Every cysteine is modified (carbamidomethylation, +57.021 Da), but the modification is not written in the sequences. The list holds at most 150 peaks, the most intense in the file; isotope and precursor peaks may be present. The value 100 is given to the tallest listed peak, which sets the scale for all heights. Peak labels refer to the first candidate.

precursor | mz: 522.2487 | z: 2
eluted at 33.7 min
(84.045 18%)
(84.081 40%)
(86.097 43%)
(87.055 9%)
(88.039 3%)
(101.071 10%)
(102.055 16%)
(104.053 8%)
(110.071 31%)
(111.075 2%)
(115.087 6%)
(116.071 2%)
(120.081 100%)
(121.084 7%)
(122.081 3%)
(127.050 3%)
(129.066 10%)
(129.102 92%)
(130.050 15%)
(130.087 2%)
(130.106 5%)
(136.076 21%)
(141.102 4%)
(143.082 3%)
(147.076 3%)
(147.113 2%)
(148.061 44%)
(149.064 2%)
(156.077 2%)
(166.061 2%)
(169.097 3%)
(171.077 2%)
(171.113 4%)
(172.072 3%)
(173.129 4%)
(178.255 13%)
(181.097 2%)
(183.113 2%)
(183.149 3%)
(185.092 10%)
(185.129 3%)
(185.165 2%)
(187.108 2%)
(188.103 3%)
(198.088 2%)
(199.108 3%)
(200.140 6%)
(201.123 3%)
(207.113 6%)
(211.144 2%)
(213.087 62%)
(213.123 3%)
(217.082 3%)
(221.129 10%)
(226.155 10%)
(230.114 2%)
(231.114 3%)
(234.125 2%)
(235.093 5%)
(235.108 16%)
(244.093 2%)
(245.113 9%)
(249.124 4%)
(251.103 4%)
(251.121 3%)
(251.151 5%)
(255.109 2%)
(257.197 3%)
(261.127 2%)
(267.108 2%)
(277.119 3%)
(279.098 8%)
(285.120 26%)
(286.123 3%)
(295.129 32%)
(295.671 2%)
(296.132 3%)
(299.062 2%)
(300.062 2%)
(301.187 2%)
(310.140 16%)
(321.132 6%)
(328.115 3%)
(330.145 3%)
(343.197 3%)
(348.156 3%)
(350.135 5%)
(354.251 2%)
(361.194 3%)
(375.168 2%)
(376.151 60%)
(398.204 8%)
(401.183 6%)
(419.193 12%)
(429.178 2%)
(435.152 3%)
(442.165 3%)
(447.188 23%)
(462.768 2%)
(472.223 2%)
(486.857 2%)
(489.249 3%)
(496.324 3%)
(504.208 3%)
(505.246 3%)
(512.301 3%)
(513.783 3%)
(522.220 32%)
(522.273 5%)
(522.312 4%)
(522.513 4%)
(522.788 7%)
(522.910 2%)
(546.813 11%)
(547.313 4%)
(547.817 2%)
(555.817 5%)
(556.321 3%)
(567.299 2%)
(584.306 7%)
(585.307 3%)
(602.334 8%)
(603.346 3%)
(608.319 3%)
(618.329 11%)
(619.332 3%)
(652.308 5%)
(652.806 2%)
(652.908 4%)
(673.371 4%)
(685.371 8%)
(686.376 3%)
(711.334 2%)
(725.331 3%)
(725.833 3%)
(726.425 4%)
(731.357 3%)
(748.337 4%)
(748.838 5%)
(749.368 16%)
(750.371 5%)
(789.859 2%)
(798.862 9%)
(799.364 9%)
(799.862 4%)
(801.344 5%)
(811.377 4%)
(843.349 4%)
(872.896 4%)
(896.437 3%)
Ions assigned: imm E-H2O at 84.045, imm K-NH3 at 84.081, imm L/I at 86.097, imm Q at 101.071, imm E at 102.055, imm M at 104.053, imm F at 120.081, imm F isotope at 121.084, y1-H2O at 130.050, y1 at 148.061, y1 isotope at 149.064, y2-H2O at 277.119, y2 at 295.129, y2 isotope at 296.132, int. TQI at 343.197, b3 at 361.194, y3 at 442.165, b4-NH3 at 472.223, b4 at 489.249, b5 at 602.334, b6-CH4SO at 685.371, b6-CH4SO isotope at 686.376, b6-H2O at 731.357, b6 at 749.368, b6 isotope at 750.371, b7 at 896.437
Suggested sequence: KMTQIM(+15.99)FE, fairly confident
Chemical formula: C45H74N10O14S2
Monoisotopic mass: 1042.4827 Da
Explained intensity: 32%
Bond coverage: 5 of 7
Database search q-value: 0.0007

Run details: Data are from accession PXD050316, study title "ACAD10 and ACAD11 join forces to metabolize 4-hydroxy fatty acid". Material from Homo sapiens was analysed. HA/SBP-tagged ACAD10 affinity-purified from HepG2 lysate with anti-HA or streptavidin beads; S-Trap digestion with trypsin/LysC; nano-LC reversed-phase C18 gradient; Orbitrap Fusion Lumos DDA with HCD, Orbitrap MS1/MS2; Proteome Discoverer Sequest search. Sample conditions: material: cell lysate affinity pull-down; extract: anti-HA pull-down. For these measurements the instrument was Orbitrap Fusion Lumos and fragmentation was done by HCD.